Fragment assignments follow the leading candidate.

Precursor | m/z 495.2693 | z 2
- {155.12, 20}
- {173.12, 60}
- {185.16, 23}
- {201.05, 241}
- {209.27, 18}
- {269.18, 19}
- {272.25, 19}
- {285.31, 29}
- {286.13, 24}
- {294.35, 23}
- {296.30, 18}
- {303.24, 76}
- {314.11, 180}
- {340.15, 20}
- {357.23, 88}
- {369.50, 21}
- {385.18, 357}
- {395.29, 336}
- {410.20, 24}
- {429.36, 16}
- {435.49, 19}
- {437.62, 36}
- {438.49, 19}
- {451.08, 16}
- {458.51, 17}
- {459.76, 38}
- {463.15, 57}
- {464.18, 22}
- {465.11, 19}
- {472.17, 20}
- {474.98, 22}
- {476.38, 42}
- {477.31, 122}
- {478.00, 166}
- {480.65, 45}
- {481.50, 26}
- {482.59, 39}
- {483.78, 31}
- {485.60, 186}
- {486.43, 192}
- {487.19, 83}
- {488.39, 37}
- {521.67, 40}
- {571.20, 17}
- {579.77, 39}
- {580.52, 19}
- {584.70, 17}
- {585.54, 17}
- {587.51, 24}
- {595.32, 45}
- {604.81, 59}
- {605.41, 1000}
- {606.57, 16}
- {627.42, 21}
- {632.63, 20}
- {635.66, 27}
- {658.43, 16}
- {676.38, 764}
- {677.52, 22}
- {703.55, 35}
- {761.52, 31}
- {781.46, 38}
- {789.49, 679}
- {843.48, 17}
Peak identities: 173.12 a2 | 201.05 b2 | 303.24 y5²⁺ | 314.11 b3 | 357.23 a4 | 385.18 b4 | 395.29 y3 | 486.43 precursor-H2O²⁺ | 595.32 b6 | 605.41 y5 | 606.57 y5 isotope | 676.38 y6 | 677.52 y6 isotope | 789.49 y7
Best hit: AEIAPITM(ox)K
Probability correct: 0.99
Mods: oxidation on M8; Chemical formula: C43H76N10O14S; Mass error: -2.3 ppm; Explained intensity: 70%; Bond coverage: 4 of 8; Measured neutral mass: 988.524 Da

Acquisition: organism=Magallana gigas. The protease here was trypsin. Fragmentation mode: CID. MS2 resolution: low (0.5 m/z tolerance).